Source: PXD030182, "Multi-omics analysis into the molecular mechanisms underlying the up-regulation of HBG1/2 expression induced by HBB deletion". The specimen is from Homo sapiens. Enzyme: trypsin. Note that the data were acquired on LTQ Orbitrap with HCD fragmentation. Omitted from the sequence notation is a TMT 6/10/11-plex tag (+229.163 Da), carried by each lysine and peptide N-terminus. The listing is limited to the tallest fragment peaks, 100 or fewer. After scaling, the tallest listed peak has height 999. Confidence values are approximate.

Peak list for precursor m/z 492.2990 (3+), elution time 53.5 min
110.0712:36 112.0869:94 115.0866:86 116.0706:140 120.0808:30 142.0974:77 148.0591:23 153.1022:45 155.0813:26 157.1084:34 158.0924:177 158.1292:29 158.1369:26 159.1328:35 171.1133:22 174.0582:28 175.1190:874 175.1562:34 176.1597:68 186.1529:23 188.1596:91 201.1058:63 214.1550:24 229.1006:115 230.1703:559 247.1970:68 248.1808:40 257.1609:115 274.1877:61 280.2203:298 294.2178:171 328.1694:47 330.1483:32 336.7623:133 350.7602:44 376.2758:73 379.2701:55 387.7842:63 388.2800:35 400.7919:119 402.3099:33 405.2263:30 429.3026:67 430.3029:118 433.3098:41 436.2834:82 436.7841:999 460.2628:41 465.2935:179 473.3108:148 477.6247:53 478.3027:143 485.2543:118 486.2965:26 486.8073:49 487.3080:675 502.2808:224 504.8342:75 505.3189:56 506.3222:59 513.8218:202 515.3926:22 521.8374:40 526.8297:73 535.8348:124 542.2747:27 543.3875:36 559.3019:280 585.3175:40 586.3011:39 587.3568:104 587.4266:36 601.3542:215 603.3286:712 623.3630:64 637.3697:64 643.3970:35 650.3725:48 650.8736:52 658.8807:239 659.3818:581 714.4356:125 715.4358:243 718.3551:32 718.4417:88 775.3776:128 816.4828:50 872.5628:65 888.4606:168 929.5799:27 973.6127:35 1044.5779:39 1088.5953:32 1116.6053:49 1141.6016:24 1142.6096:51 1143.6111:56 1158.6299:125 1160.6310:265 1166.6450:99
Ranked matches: {"KIGDTPMVR": 0.99}
Theoretical neutral mass: 1473.8743 Da | Error: +0.6 ppm | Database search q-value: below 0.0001 | Source protein: Cystathionine beta-synthase (CBS, P35520) | Protein positions: 83-91 | Taxon: Homo sapiens | Stretches of unproven order: none
Ion assignments: imm(R-NH3) (112.0869) | y1-H2O (157.1084) | y1-NH3 (158.0924) | internal-IG (171.1133) | y1 (175.1190) | internal-PM-CO (201.1058) | internal-PM (229.1006) | cleaved tag (230.1703) | y2-NH3 (257.1609) | y2 (274.1877) | b1^2+ (294.2178) | internal-PMV (328.1694) | internal-TPM (330.1483) | b2^2+ (350.7602) | b3^2+ (379.2701) | y3 (405.2263) | b4^2+ (436.7841) | b5-H2O^2+ (478.3027) | y4-NH3 (485.2543) | precursor-H2O^3+ (486.2965) | b5^2+ (487.3080) | y4 (502.2808) | b6-H2O^2+ (526.8297) | b6^2+ (535.8348) | y5-H2O (585.3175) | y5-NH3 (586.3011) | b1 (587.4266) | b7^2+ (601.3542) | y5 (603.3286) | y6 (718.3551) | y7 (775.3776) | b4 (872.5628) | y8 (888.4606) | b5 (973.6127)